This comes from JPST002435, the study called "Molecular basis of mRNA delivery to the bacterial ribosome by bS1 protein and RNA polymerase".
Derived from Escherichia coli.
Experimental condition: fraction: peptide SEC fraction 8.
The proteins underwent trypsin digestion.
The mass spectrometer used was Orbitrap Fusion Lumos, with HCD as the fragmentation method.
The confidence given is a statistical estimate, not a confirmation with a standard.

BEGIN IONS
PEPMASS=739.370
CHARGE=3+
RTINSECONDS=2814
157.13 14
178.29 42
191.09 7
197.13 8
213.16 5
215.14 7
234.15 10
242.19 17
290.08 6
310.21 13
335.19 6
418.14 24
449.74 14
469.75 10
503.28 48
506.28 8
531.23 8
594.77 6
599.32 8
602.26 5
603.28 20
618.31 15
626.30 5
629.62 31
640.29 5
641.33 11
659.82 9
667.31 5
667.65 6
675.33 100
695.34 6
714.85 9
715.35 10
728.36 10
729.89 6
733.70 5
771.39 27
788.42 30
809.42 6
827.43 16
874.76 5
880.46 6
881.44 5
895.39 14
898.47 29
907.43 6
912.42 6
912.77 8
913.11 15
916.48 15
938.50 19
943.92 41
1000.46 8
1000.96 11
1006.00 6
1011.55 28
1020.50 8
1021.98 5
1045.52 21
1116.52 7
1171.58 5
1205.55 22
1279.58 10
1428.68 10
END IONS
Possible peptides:
1. LVNQGESVAIC[Carbamidomethyl]EQIGDPATSK: 99%
Modifications: carbamidomethylation on C11; Molecular formula: C92H154N26O35S; Calculated monoisotopic mass: 2215.0791 Da; Cleavages seen: 14 of 20; From protein: DNA mismatch repair protein MutS (mutS, Q9S6P8); Position in protein: 83-103; Neutral mass: 2215.088 Da
Matched peaks:
y2 234.15
y3 335.19
y5 503.28
y6 618.31
y7 675.33
y8 788.42
y9 916.48
y10 1045.52
y11 1205.55
y11²⁺ 603.28
y12²⁺ 659.82
y13²⁺ 695.34
b2 213.16
b6 641.33
b7 728.36
b8 827.43
b9 898.47
b10 1011.55
b11 1171.58
b13 1428.68
y8-NH3 771.39
y9-H2O²⁺ 449.74
y11-NH3²⁺ 594.77
b8-H2O 809.42
b9-H2O 880.46
precursor-NH3³⁺ 733.70
internal-C[Carbamidomethyl]E 290.08
internal-C[Carbamidomethyl]EQ 418.14
internal-IC[Carbamidomethyl]EQ 531.23